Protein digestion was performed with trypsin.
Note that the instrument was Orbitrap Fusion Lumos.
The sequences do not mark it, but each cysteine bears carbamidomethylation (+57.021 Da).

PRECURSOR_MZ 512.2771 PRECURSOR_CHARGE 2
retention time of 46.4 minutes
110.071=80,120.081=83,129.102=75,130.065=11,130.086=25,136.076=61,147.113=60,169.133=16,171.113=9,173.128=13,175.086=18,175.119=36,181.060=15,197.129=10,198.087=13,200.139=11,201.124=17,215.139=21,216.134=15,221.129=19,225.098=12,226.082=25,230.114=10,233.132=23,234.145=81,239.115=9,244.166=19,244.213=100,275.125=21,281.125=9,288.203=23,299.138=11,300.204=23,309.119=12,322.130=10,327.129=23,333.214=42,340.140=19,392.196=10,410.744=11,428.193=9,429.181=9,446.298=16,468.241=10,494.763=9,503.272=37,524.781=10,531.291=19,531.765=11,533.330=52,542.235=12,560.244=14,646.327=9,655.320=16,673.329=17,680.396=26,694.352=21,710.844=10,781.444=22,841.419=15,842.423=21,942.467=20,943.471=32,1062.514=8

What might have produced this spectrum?
QNTFSIVSK
Assignment confidence: near certain, 99%
Competing matches: none

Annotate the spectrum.
y1 (147.11) | y2 (234.15) | y3 (333.21) | y4 (446.30) | y5 (533.33) | y6 (680.40) | y7 (781.44) | y1-H2O (129.10) | y1-NH3 (130.09) | y2-H2O (216.13) | y4-NH3^2+ (215.14) | b2-H2O (225.10) | b2-NH3 (226.08) | b3-NH3 (327.13) | b5-H2O (560.24) | b6-H2O (673.33) | p-H2O^2+ (503.27) | imm F (120.08)

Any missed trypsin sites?
No missed sites.